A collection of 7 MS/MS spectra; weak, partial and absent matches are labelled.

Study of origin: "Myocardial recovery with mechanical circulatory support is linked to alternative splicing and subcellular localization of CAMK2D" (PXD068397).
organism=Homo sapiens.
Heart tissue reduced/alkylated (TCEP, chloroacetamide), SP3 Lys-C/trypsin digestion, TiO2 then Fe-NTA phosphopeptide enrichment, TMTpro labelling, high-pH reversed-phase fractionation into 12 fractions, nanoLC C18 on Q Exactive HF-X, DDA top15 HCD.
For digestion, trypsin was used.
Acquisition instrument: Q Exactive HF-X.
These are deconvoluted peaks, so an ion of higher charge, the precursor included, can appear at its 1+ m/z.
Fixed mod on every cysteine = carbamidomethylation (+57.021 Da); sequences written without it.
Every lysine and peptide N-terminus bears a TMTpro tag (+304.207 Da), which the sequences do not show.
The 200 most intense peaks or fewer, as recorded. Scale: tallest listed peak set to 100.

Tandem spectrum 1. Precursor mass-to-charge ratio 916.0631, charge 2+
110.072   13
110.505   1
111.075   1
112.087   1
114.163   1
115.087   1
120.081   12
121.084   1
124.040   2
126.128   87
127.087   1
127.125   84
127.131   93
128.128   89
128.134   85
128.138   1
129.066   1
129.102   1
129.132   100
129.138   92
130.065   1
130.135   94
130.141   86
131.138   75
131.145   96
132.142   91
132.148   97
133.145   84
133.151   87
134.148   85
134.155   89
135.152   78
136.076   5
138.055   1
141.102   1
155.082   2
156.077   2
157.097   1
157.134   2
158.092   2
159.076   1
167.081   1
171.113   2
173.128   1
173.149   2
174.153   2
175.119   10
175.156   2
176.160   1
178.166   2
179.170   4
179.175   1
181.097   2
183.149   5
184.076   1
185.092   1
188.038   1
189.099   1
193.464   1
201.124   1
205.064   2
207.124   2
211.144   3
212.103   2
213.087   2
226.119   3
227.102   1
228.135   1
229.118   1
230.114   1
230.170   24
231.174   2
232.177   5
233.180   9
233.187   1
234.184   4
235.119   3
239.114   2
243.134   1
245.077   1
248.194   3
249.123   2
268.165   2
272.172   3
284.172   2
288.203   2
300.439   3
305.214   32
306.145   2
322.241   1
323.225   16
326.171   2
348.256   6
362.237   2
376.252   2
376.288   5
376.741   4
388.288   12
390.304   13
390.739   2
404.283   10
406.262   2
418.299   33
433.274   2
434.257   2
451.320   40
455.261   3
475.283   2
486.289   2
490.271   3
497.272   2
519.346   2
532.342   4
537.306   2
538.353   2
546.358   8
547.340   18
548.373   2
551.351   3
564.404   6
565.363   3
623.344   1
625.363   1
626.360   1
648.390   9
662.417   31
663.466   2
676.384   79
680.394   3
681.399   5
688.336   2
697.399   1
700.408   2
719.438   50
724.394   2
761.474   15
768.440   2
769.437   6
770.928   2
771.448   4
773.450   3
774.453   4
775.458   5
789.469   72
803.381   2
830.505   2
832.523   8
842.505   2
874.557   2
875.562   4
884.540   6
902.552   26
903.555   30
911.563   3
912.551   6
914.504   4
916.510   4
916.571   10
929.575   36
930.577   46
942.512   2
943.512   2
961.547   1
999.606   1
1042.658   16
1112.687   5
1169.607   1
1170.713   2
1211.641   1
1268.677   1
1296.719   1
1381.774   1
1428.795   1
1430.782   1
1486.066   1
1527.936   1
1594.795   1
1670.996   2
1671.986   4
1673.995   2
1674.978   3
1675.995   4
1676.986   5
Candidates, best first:
* LEEILPLGPNK [99%]
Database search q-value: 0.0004
Protein match: Constitutive coactivator of peroxisome proliferator-activated receptor gamma (FAM120B, Q96EK7)
Precursor neutral mass: 1830.112 Da
Stretches of unproven order: none
Ions assigned:
m/z 451.32: y1
m/z 565.36: y2
m/z 662.42: y3
m/z 719.44: y4
m/z 832.52: y5
m/z 929.58: y6
m/z 1042.66: y7
m/z 418.30: b1
m/z 547.34: b2
m/z 676.38: b3
m/z 789.47: b4
m/z 902.55: b5
m/z 999.61: b6
m/z 1112.69: b7
m/z 912.55: y6-NH3
m/z 884.54: b5-H2O
m/z 390.30: a1
m/z 519.35: a2
m/z 648.39: a3
m/z 761.47: a4
m/z 874.56: a5
m/z 127.09: int. GP-CO
m/z 155.08: int. GP
m/z 171.11: int. LG
m/z 183.15: int. LP-CO
m/z 211.14: int. LP
m/z 212.10: int. PN
m/z 243.13: int. EI
m/z 268.17: int. PLG
m/z 305.21: cleaved tag
m/z 126.13: tag reporter
m/z 127.13: tag reporter
m/z 127.13: tag reporter
m/z 128.13: tag reporter
m/z 128.13: tag reporter
m/z 128.14: tag reporter
m/z 129.13: tag reporter
m/z 129.14: tag reporter
m/z 130.14: tag reporter
m/z 130.14: tag reporter
m/z 131.14: tag reporter
m/z 131.15: tag reporter
m/z 132.14: tag reporter
m/z 132.15: tag reporter
m/z 133.15: tag reporter
m/z 133.15: tag reporter
m/z 134.15: tag reporter
m/z 134.16: tag reporter
m/z 135.15: tag reporter

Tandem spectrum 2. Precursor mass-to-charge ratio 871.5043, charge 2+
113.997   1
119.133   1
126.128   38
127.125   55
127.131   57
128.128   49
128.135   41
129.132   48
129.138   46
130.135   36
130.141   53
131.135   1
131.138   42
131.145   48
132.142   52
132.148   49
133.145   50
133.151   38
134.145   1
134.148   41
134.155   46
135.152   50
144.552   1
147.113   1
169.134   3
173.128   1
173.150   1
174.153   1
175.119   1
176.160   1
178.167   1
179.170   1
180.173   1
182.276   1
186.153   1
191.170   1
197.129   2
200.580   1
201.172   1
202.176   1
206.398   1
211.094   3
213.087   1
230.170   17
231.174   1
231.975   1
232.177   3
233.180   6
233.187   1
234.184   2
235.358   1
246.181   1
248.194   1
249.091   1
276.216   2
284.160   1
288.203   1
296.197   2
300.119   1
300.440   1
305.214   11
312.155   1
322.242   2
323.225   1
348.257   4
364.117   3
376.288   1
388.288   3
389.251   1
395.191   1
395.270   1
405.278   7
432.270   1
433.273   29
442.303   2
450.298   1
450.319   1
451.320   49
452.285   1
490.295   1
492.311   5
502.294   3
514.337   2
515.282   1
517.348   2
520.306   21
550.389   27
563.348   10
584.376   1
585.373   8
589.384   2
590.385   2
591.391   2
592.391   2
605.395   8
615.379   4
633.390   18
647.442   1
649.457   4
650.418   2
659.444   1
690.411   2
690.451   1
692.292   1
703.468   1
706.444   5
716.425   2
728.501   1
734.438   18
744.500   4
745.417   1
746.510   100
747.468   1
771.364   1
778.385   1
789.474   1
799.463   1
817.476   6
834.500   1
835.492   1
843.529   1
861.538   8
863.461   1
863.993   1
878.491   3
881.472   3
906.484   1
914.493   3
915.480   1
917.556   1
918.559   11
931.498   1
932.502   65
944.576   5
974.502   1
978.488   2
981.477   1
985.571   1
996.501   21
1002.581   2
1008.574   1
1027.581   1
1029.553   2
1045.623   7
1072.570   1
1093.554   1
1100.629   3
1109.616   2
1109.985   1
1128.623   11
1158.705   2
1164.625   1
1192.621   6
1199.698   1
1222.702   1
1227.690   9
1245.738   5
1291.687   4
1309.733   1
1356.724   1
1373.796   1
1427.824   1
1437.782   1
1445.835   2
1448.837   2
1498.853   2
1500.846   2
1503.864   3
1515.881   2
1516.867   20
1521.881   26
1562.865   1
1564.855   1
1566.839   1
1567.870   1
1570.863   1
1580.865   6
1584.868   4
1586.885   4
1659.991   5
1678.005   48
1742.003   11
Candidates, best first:
* QSLTM(ox)DPVVK [99%]
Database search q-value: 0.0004
Protein match: Heat shock 70 kDa protein 4 (HSPA4, P34932)
Precursor neutral mass: 1740.994 Da
Stretches of unproven order: none
Ions assigned:
m/z 451.32: y1
m/z 550.39: y2
m/z 649.46: y3
m/z 746.51: y4
m/z 861.54: y5
m/z 1008.57: y6
m/z 1109.62: y7
m/z 1222.70: y8
m/z 1309.73: y9
m/z 433.27: b1
m/z 520.31: b2
m/z 633.39: b3
m/z 734.44: b4
m/z 881.47: b5
m/z 996.50: b6
m/z 1093.55: b7
m/z 1192.62: b8
m/z 1291.69: b9
m/z 728.50: y4-H2O
m/z 843.53: y5-H2O
m/z 944.58: y6-CH4SO
m/z 1045.62: y7-CH4SO
m/z 1158.71: y8-CH4SO
m/z 1245.74: y9-CH4SO
m/z 502.29: b2-H2O
m/z 615.38: b3-H2O
m/z 716.43: b4-H2O
m/z 817.48: b5-CH4SO
m/z 863.46: b5-H2O
m/z 932.50: b6-CH4SO
m/z 978.49: b6-H2O
m/z 1029.55: b7-CH4SO
m/z 1128.62: b8-CH4SO
m/z 1227.69: b9-CH4SO
m/z 405.28: a1
m/z 492.31: a2
m/z 605.40: a3
m/z 706.44: a4
m/z 1164.63: a8
m/z 1742.00: p
m/z 169.13: int. PV-CO
m/z 197.13: int. PV
m/z 213.09: int. DP
m/z 249.09: int. TM(ox)
m/z 296.20: int. PVV
m/z 312.16: int. DPV
m/z 364.12: int. TM(ox)D
m/z 305.21: cleaved tag
m/z 126.13: tag reporter
m/z 127.13: tag reporter
m/z 127.13: tag reporter
m/z 128.13: tag reporter
m/z 128.14: tag reporter
m/z 129.13: tag reporter
m/z 129.14: tag reporter
m/z 130.14: tag reporter
m/z 130.14: tag reporter
m/z 131.14: tag reporter
m/z 131.14: tag reporter
m/z 131.15: tag reporter
m/z 132.14: tag reporter
m/z 132.15: tag reporter
m/z 133.15: tag reporter
m/z 133.15: tag reporter
m/z 134.15: tag reporter
m/z 134.15: tag reporter
m/z 134.16: tag reporter
m/z 135.15: tag reporter

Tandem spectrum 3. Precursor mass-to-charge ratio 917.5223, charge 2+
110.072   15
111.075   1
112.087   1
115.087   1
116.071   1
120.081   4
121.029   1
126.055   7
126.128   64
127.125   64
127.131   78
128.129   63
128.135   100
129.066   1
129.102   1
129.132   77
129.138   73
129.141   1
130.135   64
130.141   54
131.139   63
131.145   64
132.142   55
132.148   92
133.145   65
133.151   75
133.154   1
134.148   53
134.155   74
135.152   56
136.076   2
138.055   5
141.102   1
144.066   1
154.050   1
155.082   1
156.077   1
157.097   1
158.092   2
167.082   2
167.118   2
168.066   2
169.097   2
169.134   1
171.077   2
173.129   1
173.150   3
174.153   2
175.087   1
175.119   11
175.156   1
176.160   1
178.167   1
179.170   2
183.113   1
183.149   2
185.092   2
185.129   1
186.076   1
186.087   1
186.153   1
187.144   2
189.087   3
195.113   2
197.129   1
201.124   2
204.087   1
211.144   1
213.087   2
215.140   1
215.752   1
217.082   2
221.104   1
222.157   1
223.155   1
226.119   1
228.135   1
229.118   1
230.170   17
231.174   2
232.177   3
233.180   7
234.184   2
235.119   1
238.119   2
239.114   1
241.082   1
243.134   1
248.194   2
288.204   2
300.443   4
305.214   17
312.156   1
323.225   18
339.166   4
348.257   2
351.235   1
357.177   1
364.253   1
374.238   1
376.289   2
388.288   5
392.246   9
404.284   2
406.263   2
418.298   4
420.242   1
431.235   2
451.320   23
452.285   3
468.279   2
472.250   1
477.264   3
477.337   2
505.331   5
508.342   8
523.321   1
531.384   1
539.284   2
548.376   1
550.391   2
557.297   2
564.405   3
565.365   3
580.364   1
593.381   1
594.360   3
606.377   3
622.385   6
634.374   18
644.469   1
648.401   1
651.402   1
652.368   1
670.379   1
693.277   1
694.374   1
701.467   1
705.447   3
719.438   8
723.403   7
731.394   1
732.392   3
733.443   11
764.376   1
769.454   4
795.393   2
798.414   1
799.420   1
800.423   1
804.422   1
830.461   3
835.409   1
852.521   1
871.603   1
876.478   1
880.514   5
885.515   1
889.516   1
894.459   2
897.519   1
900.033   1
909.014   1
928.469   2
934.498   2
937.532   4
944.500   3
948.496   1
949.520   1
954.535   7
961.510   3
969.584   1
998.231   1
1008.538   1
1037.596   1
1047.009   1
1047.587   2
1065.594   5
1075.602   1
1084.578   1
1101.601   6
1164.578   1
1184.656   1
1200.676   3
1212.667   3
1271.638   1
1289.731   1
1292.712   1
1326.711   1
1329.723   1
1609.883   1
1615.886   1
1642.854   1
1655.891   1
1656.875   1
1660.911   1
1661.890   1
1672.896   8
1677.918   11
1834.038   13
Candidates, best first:
* SIEVFGQFNGK [99%]
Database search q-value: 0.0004
Protein match: Complement component C9 (C9, P02748)
Precursor neutral mass: 1833.030 Da
Stretches of unproven order: none
Ions assigned:
m/z 451.32: y1
m/z 508.34: y2
m/z 622.39: y3
m/z 769.45: y4
m/z 897.52: y5
m/z 954.54: y6
m/z 1101.60: y7
m/z 1200.68: y8
m/z 1329.72: y9
m/z 392.25: b1
m/z 505.33: b2
m/z 634.37: b3
m/z 733.44: b4
m/z 880.51: b5
m/z 937.53: b6
m/z 1065.59: b7
m/z 1212.67: b8
m/z 1326.71: b9
m/z 1084.58: y7-NH3
m/z 1047.59: b7-H2O
m/z 364.25: a1
m/z 477.34: a2
m/z 606.38: a3
m/z 705.45: a4
m/z 852.52: a5
m/z 1037.60: a7
m/z 909.01: p-NH3++
m/z 1834.04: p
m/z 120.08: immonium F
m/z 305.21: cleaved tag
m/z 126.13: tag reporter
m/z 127.13: tag reporter
m/z 127.13: tag reporter
m/z 128.13: tag reporter
m/z 128.14: tag reporter
m/z 129.13: tag reporter
m/z 129.14: tag reporter
m/z 129.14: tag reporter
m/z 130.14: tag reporter
m/z 130.14: tag reporter
m/z 131.14: tag reporter
m/z 131.15: tag reporter
m/z 132.14: tag reporter
m/z 132.15: tag reporter
m/z 133.15: tag reporter
m/z 133.15: tag reporter
m/z 133.15: tag reporter
m/z 134.15: tag reporter
m/z 134.16: tag reporter
m/z 135.15: tag reporter

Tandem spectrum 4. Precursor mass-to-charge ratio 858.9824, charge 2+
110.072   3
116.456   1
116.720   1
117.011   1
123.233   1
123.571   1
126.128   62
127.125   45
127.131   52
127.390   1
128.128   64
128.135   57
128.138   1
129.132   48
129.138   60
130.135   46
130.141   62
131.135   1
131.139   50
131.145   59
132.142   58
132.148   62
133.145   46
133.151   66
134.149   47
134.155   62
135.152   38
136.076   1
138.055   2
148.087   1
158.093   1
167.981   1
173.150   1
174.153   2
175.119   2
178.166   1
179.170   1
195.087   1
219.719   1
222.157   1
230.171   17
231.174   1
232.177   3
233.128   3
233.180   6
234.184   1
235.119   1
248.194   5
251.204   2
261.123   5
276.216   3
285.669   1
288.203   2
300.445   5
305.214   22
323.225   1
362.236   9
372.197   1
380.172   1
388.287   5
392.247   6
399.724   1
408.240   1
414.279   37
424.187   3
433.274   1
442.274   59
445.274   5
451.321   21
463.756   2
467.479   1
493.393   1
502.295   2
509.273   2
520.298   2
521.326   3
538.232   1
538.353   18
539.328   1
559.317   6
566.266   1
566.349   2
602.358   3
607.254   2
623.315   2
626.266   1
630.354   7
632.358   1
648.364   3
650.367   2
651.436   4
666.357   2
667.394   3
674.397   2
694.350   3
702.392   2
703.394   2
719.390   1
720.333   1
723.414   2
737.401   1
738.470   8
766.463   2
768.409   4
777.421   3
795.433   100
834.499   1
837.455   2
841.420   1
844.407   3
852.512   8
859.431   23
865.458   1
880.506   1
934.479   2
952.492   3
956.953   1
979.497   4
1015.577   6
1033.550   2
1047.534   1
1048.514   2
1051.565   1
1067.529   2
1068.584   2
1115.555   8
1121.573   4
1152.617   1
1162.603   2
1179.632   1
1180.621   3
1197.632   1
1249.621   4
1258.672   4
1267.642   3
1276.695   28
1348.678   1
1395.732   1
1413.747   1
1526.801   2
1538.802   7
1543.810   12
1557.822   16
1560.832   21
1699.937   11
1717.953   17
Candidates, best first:
* HPYYNSISK [99%]
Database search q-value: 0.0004
Protein match: Phosphoglycerate mutase 2 (PGAM2, P15259)
Precursor neutral mass: 1715.950 Da
Stretches of unproven order: none
Ions assigned:
m/z 451.32: y1
m/z 538.35: y2
m/z 651.44: y3
m/z 738.47: y4
m/z 852.51: y5
m/z 1015.58: y6
m/z 442.27: b1
m/z 539.33: b2
m/z 702.39: b3
m/z 865.46: b4
m/z 979.50: b5
m/z 521.33: y2-NH3
m/z 834.50: y5-H2O
m/z 1258.67: y8-NH3
m/z 1048.51: b6-H2O
m/z 1249.62: b8-NH3
m/z 414.28: a1
m/z 674.40: a3
m/z 837.46: a4
m/z 424.19: int. PYY
m/z 538.23: int. PYYN
m/z 110.07: immonium H
m/z 136.08: immonium Y
m/z 305.21: cleaved tag
m/z 126.13: tag reporter
m/z 127.13: tag reporter
m/z 127.13: tag reporter
m/z 128.13: tag reporter
m/z 128.14: tag reporter
m/z 128.14: tag reporter
m/z 129.13: tag reporter
m/z 129.14: tag reporter
m/z 130.14: tag reporter
m/z 130.14: tag reporter
m/z 131.14: tag reporter
m/z 131.14: tag reporter
m/z 131.15: tag reporter
m/z 132.14: tag reporter
m/z 132.15: tag reporter
m/z 133.15: tag reporter
m/z 133.15: tag reporter
m/z 134.15: tag reporter
m/z 134.16: tag reporter
m/z 135.15: tag reporter

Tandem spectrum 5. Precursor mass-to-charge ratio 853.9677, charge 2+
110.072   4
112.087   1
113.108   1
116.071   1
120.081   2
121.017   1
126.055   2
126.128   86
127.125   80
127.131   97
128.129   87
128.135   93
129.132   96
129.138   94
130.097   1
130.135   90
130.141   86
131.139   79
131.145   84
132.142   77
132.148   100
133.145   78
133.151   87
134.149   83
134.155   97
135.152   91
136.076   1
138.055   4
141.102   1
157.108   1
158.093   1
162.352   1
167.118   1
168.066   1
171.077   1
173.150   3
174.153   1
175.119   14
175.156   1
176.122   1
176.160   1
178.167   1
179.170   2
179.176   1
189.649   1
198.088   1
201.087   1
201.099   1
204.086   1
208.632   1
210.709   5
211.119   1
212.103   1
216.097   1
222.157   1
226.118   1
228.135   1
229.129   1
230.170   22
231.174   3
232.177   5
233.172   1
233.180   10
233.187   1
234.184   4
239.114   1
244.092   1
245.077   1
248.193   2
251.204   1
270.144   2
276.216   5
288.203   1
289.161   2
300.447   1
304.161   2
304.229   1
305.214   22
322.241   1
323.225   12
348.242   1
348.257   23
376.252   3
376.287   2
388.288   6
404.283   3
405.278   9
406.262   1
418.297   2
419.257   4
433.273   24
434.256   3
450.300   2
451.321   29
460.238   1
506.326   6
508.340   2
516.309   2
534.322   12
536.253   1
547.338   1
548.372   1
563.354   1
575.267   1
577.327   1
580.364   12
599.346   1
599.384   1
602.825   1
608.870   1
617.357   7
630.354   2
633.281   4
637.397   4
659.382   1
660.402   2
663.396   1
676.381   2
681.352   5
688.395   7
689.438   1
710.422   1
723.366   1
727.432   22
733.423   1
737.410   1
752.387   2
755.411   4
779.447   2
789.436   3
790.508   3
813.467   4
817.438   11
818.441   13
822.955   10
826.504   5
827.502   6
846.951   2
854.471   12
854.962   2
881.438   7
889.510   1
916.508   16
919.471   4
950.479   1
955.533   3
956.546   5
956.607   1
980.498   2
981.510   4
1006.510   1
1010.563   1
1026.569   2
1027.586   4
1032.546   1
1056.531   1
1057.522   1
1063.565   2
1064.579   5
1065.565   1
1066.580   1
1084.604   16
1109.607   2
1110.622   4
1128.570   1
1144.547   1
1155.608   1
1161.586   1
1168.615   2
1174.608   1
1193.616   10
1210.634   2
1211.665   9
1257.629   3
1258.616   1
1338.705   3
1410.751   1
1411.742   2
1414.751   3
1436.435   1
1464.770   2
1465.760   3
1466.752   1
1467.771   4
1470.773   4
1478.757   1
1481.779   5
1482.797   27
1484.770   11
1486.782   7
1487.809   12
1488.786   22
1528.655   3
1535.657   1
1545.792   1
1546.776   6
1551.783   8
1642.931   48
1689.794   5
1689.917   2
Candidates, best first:
* QTM(ox)AEVFEK [99%]
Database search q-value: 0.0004
Protein match: Translocation protein SEC63 homolog (SEC63, Q9UGP8)
Precursor neutral mass: 1705.921 Da
Stretches of unproven order: none
Ions assigned:
m/z 451.32: y1
m/z 580.36: y2
m/z 727.43: y3
m/z 826.50: y4
m/z 955.53: y5
m/z 1026.57: y6
m/z 433.27: b1
m/z 534.32: b2
m/z 681.35: b3
m/z 752.39: b4
m/z 881.44: b5
m/z 980.50: b6
m/z 1155.61: y7-H2O
m/z 1257.63: y8-NH3
m/z 516.31: b2-H2O
m/z 617.36: b3-CH4SO
m/z 688.40: b4-CH4SO
m/z 817.44: b5-CH4SO
m/z 916.51: b6-CH4SO
m/z 405.28: a1
m/z 506.33: a2
m/z 120.08: immonium F
m/z 305.21: cleaved tag
m/z 126.13: tag reporter
m/z 127.13: tag reporter
m/z 127.13: tag reporter
m/z 128.13: tag reporter
m/z 128.14: tag reporter
m/z 129.13: tag reporter
m/z 129.14: tag reporter
m/z 130.14: tag reporter
m/z 130.14: tag reporter
m/z 131.14: tag reporter
m/z 131.15: tag reporter
m/z 132.14: tag reporter
m/z 132.15: tag reporter
m/z 133.15: tag reporter
m/z 133.15: tag reporter
m/z 134.15: tag reporter
m/z 134.16: tag reporter
m/z 135.15: tag reporter

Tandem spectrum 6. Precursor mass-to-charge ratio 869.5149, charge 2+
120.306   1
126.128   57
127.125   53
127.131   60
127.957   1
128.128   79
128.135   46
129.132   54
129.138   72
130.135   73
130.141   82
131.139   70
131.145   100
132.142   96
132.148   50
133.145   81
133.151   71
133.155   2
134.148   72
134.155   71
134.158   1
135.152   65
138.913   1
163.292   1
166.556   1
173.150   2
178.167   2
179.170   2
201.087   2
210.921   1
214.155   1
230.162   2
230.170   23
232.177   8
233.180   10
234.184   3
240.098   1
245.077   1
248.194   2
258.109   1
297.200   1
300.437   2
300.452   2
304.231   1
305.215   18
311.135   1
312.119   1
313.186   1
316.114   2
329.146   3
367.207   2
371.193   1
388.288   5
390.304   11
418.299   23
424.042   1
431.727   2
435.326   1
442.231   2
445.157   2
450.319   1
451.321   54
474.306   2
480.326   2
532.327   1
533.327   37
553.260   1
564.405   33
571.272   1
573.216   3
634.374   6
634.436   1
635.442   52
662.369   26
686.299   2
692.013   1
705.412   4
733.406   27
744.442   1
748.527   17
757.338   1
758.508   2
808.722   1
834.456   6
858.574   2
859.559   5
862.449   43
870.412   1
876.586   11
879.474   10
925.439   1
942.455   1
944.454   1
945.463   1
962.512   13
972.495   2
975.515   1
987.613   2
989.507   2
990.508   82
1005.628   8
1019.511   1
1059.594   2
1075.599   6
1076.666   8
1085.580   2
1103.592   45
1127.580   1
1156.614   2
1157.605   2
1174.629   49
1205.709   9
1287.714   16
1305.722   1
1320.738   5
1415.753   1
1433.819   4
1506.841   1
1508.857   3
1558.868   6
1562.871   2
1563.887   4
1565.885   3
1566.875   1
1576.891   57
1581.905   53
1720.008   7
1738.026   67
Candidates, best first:
* LDEAEQLALK [50%]
* LDEAEQIALK [50%]
Precursor neutral mass: 1737.015 Da
Ions assigned under the best match:
m/z 451.32: y1
m/z 564.41: y2
m/z 635.44: y3
m/z 748.53: y4
m/z 876.59: y5
m/z 1005.63: y6
m/z 1076.67: y7
m/z 1205.71: y8
m/z 1320.74: y9
m/z 418.30: b1
m/z 533.33: b2
m/z 662.37: b3
m/z 733.41: b4
m/z 862.45: b5
m/z 990.51: b6
m/z 1103.59: b7
m/z 1174.63: b8
m/z 1287.71: b9
m/z 859.56: y5-NH3
m/z 987.61: y6-H2O
m/z 972.50: b6-H2O
m/z 1085.58: b7-H2O
m/z 1156.61: b8-H2O
m/z 1157.61: b8-NH3
m/z 390.30: a1
m/z 634.37: a3
m/z 705.41: a4
m/z 834.46: a5
m/z 962.51: a6
m/z 1075.60: a7
m/z 1738.03: p
m/z 201.09: int. EA
m/z 240.10: int. EQ-H2O
m/z 245.08: int. DE
m/z 258.11: int. EQ
m/z 311.14: int. AEQ-H2O
m/z 313.19: int. QLA
m/z 316.11: int. DEA
m/z 329.15: int. AEQ
m/z 371.19: int. EQL
m/z 442.23: int. AEQL
m/z 445.16: int. DEAE
m/z 305.22: cleaved tag
m/z 126.13: tag reporter
m/z 127.13: tag reporter
m/z 127.13: tag reporter
m/z 128.13: tag reporter
m/z 128.14: tag reporter
m/z 129.13: tag reporter
m/z 129.14: tag reporter
m/z 130.14: tag reporter
m/z 130.14: tag reporter
m/z 131.14: tag reporter
m/z 131.15: tag reporter
m/z 132.14: tag reporter
m/z 132.15: tag reporter
m/z 133.15: tag reporter
m/z 133.15: tag reporter
m/z 133.16: tag reporter
m/z 134.15: tag reporter
m/z 134.16: tag reporter
m/z 134.16: tag reporter
m/z 135.15: tag reporter

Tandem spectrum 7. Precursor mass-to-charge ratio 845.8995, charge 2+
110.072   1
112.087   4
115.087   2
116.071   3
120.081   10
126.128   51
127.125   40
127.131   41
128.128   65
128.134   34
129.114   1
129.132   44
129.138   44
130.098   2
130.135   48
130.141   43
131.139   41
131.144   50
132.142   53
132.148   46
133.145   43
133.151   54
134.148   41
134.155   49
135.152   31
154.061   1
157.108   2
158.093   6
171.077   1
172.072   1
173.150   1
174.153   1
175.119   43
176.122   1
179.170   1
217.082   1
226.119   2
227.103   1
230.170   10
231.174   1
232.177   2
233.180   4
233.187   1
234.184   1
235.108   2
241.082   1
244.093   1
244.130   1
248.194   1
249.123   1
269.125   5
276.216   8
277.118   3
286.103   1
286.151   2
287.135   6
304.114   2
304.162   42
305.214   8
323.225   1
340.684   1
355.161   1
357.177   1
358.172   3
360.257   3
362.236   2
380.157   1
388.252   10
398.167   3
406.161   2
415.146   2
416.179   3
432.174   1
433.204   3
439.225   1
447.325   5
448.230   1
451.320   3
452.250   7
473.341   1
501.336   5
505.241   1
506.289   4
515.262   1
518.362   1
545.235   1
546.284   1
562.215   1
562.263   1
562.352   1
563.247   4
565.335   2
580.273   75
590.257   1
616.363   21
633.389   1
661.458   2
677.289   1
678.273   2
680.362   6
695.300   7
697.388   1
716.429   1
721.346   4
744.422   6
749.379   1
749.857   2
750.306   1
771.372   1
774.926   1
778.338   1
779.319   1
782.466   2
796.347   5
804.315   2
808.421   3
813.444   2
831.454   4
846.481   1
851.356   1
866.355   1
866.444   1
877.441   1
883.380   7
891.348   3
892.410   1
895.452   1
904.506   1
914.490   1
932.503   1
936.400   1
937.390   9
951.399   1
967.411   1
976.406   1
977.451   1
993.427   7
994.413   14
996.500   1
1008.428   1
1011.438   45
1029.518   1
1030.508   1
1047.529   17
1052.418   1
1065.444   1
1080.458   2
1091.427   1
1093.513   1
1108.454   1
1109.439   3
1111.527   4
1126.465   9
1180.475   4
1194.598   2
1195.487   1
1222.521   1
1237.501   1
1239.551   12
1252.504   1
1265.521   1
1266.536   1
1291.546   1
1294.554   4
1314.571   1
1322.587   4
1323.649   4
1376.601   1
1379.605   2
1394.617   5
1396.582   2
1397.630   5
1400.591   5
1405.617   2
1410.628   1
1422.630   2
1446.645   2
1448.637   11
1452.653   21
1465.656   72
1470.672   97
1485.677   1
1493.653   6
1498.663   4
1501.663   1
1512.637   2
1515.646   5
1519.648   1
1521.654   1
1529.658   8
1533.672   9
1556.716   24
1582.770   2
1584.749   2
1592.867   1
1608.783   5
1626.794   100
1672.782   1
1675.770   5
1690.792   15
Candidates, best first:
* M(ox)LDQSTDFEER [99%]
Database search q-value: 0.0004
Protein match: Smoothelin (SMTN, P53814)
Precursor neutral mass: 1689.784 Da
Stretches of unproven order: none
Ions assigned:
m/z 175.12: y1
m/z 304.16: y2
m/z 433.20: y3
m/z 580.27: y4
m/z 695.30: y5
m/z 796.35: y6
m/z 883.38: y7
m/z 1011.44: y8
m/z 1126.47: y9
m/z 1239.55: y10
m/z 452.25: b1
m/z 565.34: b2
m/z 680.36: b3
m/z 808.42: b4
m/z 895.45: b5
m/z 996.50: b6
m/z 1111.53: b7
m/z 157.11: y1-H2O
m/z 158.09: y1-NH3
m/z 286.15: y2-H2O
m/z 287.14: y2-NH3
m/z 416.18: y3-NH3
m/z 562.26: y4-H2O
m/z 563.25: y4-NH3
m/z 677.29: y5-H2O
m/z 678.27: y5-NH3
m/z 778.34: y6-H2O
m/z 779.32: y6-NH3
m/z 866.36: y7-NH3
m/z 993.43: y8-H2O
m/z 994.41: y8-NH3
m/z 1108.45: y9-H2O
m/z 1109.44: y9-NH3
m/z 1222.52: y10-NH3
m/z 501.34: b2-CH4SO
m/z 616.36: b3-CH4SO
m/z 744.42: b4-CH4SO
m/z 831.45: b5-CH4SO
m/z 877.44: b5-H2O
m/z 932.50: b6-CH4SO
m/z 1047.53: b7-CH4SO
m/z 1093.51: b7-H2O
m/z 1194.60: b8-CH4SO
m/z 1498.66: b10-H2O
m/z 1690.79: p
m/z 286.10: int. STD-H2O
m/z 304.11: int. STD
m/z 357.18: int. LDQ
m/z 406.16: int. FEE
m/z 432.17: int. DQST
m/z 112.09: immonium R-NH3
m/z 120.08: immonium F
m/z 129.11: immonium R
m/z 305.21: cleaved tag
m/z 126.13: tag reporter
m/z 127.13: tag reporter
m/z 127.13: tag reporter
m/z 128.13: tag reporter
m/z 128.13: tag reporter
m/z 129.13: tag reporter
m/z 129.14: tag reporter
m/z 130.14: tag reporter
m/z 130.14: tag reporter
m/z 131.14: tag reporter
m/z 131.14: tag reporter
m/z 132.14: tag reporter
m/z 132.15: tag reporter
m/z 133.15: tag reporter
m/z 133.15: tag reporter
m/z 134.15: tag reporter
m/z 134.16: tag reporter
m/z 135.15: tag reporter
m/z 176.12: y1 13C